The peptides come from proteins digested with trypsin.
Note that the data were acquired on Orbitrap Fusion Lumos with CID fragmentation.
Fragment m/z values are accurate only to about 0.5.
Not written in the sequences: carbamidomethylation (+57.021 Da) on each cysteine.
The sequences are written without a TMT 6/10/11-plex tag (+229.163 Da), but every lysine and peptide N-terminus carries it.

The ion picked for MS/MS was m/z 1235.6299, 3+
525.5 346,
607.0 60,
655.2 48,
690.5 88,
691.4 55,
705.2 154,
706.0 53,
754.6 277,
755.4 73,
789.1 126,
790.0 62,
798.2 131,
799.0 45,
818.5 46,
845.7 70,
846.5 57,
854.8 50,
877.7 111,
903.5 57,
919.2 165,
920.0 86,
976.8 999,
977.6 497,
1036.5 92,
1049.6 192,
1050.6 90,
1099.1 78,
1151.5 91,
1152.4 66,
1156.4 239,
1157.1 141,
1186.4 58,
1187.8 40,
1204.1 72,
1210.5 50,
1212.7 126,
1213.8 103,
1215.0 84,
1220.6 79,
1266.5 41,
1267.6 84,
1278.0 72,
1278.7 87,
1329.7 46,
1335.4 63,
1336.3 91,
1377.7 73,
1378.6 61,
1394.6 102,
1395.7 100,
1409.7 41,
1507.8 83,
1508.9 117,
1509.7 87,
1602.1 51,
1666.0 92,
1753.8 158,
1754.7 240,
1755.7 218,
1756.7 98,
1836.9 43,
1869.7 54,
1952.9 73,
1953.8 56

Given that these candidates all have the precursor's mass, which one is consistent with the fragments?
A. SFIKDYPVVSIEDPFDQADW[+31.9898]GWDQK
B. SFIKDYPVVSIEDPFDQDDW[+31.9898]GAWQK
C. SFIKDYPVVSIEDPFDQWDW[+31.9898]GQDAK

Option B. Looking at matched b and y ions, we get 22 for A, 28 for B and 23 for C.

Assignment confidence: 90%
Ion assignments: b5++ at 525.5, b6++ at 607.0, y3 at 690.5, b8++ at 705.2, b9++ at 754.6, b10-H2O++ at 789.1, b10++ at 798.2, y5 at 818.5, y12++ at 877.7, b12++ at 919.2, b13++ at 976.8, y6 at 1036.5, b5 at 1049.6, b5 M+1 at 1050.6, b15++ at 1099.1, y7 at 1151.5, y7 M+1 at 1152.4, b16++ at 1156.4, b6 at 1212.7, b6 M+1 at 1213.8, b17++ at 1220.6, y8 at 1266.5, y9 at 1394.6, y9 M+1 at 1395.7, b9 at 1507.8, y12 at 1753.8, b12 at 1836.9